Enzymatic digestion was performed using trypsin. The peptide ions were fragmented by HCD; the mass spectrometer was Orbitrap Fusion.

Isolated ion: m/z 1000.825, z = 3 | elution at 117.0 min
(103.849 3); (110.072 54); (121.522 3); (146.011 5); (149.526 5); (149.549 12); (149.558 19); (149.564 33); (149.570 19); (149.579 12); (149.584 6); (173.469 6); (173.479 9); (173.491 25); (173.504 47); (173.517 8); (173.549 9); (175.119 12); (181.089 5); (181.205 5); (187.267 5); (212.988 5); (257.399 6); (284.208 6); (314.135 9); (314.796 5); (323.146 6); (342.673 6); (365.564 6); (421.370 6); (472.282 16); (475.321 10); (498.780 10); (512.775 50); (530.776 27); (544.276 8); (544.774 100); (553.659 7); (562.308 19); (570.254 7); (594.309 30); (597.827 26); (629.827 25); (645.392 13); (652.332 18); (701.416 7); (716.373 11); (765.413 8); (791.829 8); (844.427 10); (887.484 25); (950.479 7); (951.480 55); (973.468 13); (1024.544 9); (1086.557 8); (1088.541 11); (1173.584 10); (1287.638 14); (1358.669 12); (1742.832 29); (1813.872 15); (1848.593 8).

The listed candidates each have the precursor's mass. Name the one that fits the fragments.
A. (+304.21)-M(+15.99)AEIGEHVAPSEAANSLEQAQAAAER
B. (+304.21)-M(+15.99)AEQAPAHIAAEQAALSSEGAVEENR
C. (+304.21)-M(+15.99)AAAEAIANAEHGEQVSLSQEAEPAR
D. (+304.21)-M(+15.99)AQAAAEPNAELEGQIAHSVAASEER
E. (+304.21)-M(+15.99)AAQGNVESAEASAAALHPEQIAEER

Selected: A, (+304.21)-M(+15.99)AEIGEHVAPSEAANSLEQAQAAAER. Count the b and y ions that match: 17 for A, 2 for B, 2 for C, 1 for D and 1 for E.

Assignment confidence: 99%
Peaks accounted for: y1 +R (175.119) | y7 (716.373) | y8 +Q (844.427) | y9 +E (973.468) | y10 +L (1086.557) | y11 +S (1173.584) | y12 +N (1287.638) | y13 +A (1358.669) | y17 (1742.832) | y18 +A (1813.872) | b3 +(+304.21)-M(+15.99)AE (652.332) | b4 +I (765.413) | b6 +GE (951.480) | b7 +H (1088.541) | b7²⁺ (544.774) | b8²⁺ +V (594.309) | b9²⁺ +A (629.827) | b4-CH4SO (701.416) | b6-CH4SO (887.484) | b7-CH4SO (1024.544) | int PSE (314.135) | int PSEAAN (570.254) | imm(H) (110.072)